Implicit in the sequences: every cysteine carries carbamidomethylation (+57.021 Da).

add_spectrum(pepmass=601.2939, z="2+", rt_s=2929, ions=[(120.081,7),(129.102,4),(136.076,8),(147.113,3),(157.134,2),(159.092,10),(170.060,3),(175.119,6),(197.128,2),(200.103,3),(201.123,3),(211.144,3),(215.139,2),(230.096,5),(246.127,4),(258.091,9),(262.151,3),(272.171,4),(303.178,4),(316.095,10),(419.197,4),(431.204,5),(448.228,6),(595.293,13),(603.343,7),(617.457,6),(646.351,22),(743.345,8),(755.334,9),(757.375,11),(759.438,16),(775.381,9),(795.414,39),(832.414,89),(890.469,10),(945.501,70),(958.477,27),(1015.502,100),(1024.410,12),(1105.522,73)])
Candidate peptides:
#1 WGYSIFWSR (0.99)
Formula: C60H76N14O13; Calculated mass: 1200.5716 Da; Mass error: +1.3 ppm; Intensity explained: 36%; Cleavages seen: 7 of 8; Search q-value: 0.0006
Peak assignments:
175.119,y1 +R
262.151,y2 +S
448.228,y3 +W
595.293,y4 +F
795.414,y6 +SI
958.477,y7 +Y
1015.502,y8 +G
431.204,y3-NH3
120.081,imm F
136.076,imm Y
159.092,imm W

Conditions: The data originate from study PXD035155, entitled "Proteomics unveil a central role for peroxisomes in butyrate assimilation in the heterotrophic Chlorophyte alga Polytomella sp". This sample is of Polytomella sp. SAG 198.80 origin. Sample conditions: strain: SAG 198.80; material: cells; medium: HBP medium with butyrate (1 gC/L); time: exponential growth phase. Peptides were produced with trypsin as the protease. The measurements were made on Q Exactive HF.